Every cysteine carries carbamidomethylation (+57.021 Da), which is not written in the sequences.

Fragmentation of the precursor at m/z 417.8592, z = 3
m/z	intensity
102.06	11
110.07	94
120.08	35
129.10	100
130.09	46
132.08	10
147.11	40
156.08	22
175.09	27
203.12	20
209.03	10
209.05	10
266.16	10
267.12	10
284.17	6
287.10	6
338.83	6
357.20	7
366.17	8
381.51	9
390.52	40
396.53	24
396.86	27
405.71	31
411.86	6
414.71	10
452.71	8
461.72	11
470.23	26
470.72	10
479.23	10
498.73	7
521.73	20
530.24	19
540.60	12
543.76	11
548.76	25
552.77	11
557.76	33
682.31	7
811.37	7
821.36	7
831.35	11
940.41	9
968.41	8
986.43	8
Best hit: M(ox)FEDRLCHK
Chance of being right: 99%
Modified residues: oxidation on M1
Molecular formula: C52H82N16O16S2
Calculated mass: 1250.5536 Da
Share of listed intensity explained: 59%
Protein: Glutathione S-transferase class-mu 26 kDa isozyme (P08515)
Observed mass: 1250.556 Da
Fragment assignments: [(129.10, "y(1)-H2O"), (110.07, "immonium H"), (130.09, "y(1)-NH3"), (147.11, "y(1)"), (120.08, "immonium F"), (405.71, "y(6)-H2O^2"), (396.86, "precursor-CH4SO^3 isotope"), (470.23, "y(7)-H2O^2"), (396.53, "precursor-CH4SO^3"), (552.77, "y(8)^2"), (543.76, "y(8)-H2O^2"), (102.06, "immonium E"), (470.72, "y(7)-NH3^2"), (479.23, "y(7)^2"), (267.12, "a(2)"), (414.71, "y(6)^2"), (266.16, "y(2)-H2O"), (357.20, "y(5)^2"), (411.86, "precursor-H2O^3"), (284.17, "y(2)")]

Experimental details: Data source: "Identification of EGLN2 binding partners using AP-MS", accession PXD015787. The analysed material came from Homo sapiens. Experimental condition: material: cell lysate GST pull-down; extract: GST affinity purification, tryptic peptides. Enzyme: trypsin. Note that the data were acquired on Q Exactive with HCD fragmentation.